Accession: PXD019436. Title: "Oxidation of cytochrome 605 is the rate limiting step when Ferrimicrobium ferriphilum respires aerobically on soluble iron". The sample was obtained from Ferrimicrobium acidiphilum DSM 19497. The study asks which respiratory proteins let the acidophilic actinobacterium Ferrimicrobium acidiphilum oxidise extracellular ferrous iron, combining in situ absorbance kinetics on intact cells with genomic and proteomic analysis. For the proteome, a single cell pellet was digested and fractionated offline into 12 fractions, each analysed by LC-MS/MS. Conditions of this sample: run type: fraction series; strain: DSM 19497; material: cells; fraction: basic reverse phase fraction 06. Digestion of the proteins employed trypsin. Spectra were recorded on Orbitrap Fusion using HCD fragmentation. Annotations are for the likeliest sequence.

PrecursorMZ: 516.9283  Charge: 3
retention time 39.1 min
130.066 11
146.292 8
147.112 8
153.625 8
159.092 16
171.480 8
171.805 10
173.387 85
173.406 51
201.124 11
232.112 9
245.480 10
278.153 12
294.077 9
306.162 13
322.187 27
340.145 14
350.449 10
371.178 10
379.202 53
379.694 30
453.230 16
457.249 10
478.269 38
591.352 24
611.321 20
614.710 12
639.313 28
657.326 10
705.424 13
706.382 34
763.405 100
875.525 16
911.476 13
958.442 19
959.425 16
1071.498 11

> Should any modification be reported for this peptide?
No, nothing to report.

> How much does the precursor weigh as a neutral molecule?
1547.763 Da, where the mass equals 3 times (m/z − 1.00728).

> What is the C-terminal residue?
K = lysine.

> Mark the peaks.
{"y1 +K": 147.112, "y2 +M": 278.153, "y3 +T": 379.202, "y4 +V": 478.269, "y5 +L": 591.352, "y6 +D": 706.382, "y7 +G": 763.405, "b3 +IAH": 322.187, "b4 +M": 453.230, "b5 +W": 639.313, "b8 +FGD": 958.442, "b9 +L": 1071.498, "int VT": 201.124, "int AHM": 340.145, "immonium W": 159.092}

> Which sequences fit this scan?
IAHMWFGDLVTMK
Estimated confidence: 0.99